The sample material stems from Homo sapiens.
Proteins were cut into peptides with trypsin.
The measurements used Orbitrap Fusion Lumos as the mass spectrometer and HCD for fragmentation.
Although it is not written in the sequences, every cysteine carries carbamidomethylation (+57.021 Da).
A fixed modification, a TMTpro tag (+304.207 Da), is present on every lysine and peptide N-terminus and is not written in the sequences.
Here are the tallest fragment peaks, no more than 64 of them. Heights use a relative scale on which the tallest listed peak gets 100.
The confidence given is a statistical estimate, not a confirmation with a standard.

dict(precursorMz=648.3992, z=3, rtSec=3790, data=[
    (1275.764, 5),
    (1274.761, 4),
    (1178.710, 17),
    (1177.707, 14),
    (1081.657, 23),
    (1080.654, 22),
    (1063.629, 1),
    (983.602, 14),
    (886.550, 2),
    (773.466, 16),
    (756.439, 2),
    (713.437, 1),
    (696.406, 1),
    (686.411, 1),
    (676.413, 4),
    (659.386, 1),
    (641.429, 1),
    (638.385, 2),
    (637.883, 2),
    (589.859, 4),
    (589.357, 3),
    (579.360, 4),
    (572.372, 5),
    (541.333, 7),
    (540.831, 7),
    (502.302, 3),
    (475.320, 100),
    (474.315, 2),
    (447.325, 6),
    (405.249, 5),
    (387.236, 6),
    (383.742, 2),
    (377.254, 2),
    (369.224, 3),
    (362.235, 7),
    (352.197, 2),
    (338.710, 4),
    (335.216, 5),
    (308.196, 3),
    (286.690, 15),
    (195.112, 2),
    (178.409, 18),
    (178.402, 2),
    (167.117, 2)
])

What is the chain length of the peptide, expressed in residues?
A total of 16 residues.

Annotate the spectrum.
167.117: int(PP-CO), 195.112: int(PP), 308.196: int(LPP), 338.710: y6++, 352.197: y3-NH3, 362.235: b1, 369.224: y3, 387.236: y7++, 405.249: int(LPPP), 447.325: a2, 475.320: b2, 502.302: int(PPPPL), 540.831: y10++, 541.333: y10++ iso1, 572.372: b3, 579.360: y5, 589.357: y11++, 589.859: y11++ iso1, 637.883: y12++, 638.385: y12++ iso1, 659.386: y6-NH3, 676.413: y6, 686.411: y13++, 756.439: y7-NH3, 773.466: y7, 886.550: y8, 983.602: y9, 1063.629: y10-NH3, 1080.654: y10, 1081.657: y10 iso1, 1177.707: y11, 1178.710: y11 iso1, 1274.761: y12, 1275.764: y12 iso1

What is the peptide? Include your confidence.
GLPPPPPPLPPPLPPR (near certain)

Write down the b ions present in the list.
b1, b2 and b3.

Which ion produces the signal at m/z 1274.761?
Ion: y12. m/z: 1274.761. Corresponds to the last 12 residues (PPPPLPPPLPPR), charge 1+.

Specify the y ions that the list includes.
y3, y5, y6, y7, y8, y9, y10, y11, y12 and y13.